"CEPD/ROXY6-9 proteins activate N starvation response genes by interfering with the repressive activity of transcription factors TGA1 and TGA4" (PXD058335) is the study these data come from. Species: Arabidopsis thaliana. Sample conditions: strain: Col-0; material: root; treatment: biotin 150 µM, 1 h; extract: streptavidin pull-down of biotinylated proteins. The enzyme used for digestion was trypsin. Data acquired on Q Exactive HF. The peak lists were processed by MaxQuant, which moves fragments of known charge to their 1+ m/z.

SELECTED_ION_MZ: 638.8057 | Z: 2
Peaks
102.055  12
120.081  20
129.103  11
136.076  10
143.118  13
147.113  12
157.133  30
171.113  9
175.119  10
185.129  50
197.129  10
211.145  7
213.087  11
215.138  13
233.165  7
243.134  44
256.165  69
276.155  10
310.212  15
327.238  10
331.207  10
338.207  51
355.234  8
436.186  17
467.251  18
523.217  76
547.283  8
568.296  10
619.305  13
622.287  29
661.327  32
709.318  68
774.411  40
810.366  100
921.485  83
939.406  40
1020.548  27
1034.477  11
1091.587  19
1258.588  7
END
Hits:
* (pyro)-QLLETSVSC(cam)EK	very high, 99%
Chemical formula: C53H89N13O21S
Explained intensity: 53%
Bonds covered: 8 of 10
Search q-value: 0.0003
Neutral mass: 1275.597 Da
Fragment ions:
102.055 immonium E
129.103 y1-H2O
147.113 y1
197.129 a2
215.138 LE-CO internal
243.134 LE internal
276.155 y2
310.212 a3
338.207 b3
436.186 y3
467.251 b4
523.217 y4
568.296 b5
622.287 y5
709.318 y6
810.366 y7
939.406 y8
1034.477 y9-H2O